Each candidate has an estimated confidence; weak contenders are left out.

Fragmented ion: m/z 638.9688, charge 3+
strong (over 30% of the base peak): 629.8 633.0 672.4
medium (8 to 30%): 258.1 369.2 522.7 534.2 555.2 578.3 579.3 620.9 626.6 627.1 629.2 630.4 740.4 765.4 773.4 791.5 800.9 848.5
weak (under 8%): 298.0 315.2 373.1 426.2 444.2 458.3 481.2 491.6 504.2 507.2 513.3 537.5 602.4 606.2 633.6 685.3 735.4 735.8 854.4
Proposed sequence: QWAGEGELGHDGM(+15.99)IASLK [0.90]
Explained intensity: 53% | Protein match: Coronin (AB1Y20_001373, A0AB34KBU8) | Location: 147-164 | Species: Prymnesium parvum | Precursor neutral mass: 1913.885 Da
Explained peaks:
y7 735.4
y10++ +GHD 522.7
y11++ +L 579.3
y13++ +GE 672.4
y15++ +GE 765.4
y16++ +A 800.9
b2 +QW 315.2
b6 629.2
y5-H2O 513.3
b3-NH3 369.2
b5-NH3 555.2
b8-NH3 854.4
b14-H2O++ or b7-H2O 740.4
prec-H2O+++ 633.0

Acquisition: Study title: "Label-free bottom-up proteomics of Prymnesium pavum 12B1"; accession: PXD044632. The sample is from Prymnesium parvum. Conditions of this sample: strain: 12B1; material: lyophilized cell pellet; extract: tryptic peptides (urea/SDS lysate). Proteins were digested with trypsin. The instrument was Orbitrap Fusion, and the fragmentation method was CID. Fragment m/z values are accurate only to about 0.5.